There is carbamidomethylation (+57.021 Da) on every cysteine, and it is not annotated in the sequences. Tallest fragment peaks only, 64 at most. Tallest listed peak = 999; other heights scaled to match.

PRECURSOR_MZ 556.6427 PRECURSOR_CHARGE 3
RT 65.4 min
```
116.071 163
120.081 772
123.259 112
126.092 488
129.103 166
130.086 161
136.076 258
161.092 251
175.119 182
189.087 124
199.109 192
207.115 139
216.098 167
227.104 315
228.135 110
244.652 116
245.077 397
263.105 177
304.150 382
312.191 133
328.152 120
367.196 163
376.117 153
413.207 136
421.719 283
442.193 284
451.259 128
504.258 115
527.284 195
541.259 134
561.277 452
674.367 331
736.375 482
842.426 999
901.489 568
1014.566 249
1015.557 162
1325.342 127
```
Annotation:
y(3) +GYK 367.196
y(4) +H 504.258
y(5) +G 561.277
y(6) +I 674.367
y(8) +GK(+42.01) 901.489
y(9) +L 1014.566
b(5) 541.259
y(1)-H2O 129.103
y(1)-NH3 130.086
PET internal 328.152
PETN internal 442.193
imm K(ac)-NH3 126.092
imm Y 136.076
Peptide call: VPETNILGK(+42.01)IGHGYK
Match confidence: 99%
Modifications: acetylation on K9
Calculated monoisotopic mass: 1666.9043 Da
Error: +1.2 ppm
Matched intensity: 35%
Source protein: Short/branched chain specific acyl-CoA dehydrogenase, mitochondrial (Acadsb, Q9DBL1)
Protein positions: 270-284
Species: Mus musculus
Measured neutral mass: 1666.906 Da
Order not shown by the fragments: V1-N5, G8-K9, G13-K15

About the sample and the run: Sample source (organism): Mus musculus. The sample: strain: 3T3-L1; material: differentiating adipocyte cells; extract: acetyl-lysine peptide immunoaffinity enrichment. Digest: trypsin. Spectra were acquired on Q Exactive HF.